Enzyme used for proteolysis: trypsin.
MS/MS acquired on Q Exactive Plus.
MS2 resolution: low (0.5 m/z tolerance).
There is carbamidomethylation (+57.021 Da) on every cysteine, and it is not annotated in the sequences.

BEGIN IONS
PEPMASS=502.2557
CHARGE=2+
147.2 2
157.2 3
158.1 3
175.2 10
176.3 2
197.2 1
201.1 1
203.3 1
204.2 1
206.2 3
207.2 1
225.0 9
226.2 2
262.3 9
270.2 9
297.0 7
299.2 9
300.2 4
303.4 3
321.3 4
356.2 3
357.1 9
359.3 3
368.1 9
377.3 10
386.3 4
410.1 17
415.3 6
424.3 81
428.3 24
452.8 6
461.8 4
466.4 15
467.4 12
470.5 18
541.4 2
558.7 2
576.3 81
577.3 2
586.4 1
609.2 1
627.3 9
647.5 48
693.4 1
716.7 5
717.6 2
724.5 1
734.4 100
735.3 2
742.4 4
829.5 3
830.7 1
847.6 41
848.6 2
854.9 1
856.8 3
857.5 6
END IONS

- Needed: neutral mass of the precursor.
  1002.497 Da, the result of (m/z minus 1.00728) times 2.

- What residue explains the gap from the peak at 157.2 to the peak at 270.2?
  With a residue mass of 113.1, leucine or isoleucine (L/I) matches the gap of 113.0.

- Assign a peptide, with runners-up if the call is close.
  GVISAAQDDK
ID confidence: 99%

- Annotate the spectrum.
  {"y1": 147.2, "y2": 262.3, "y3": 377.3, "y5": 576.3, "y6": 647.5, "y7": 734.4, "y7++": 368.1, "y8": 847.6, "y8++": 424.3, "b2": 157.2, "b3": 270.2, "b4": 357.1, "b5": 428.3, "b7": 627.3, "b8": 742.4, "b9": 857.5, "y5 iso1": 577.3, "y7 iso1": 735.3, "y8 iso1": 848.6}

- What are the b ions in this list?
  b2, b3, b4, b5, b7, b8 and b9.

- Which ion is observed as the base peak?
  It is y7 at m/z 734.4: the last 7 residues (SAAQDDK), charge 1+.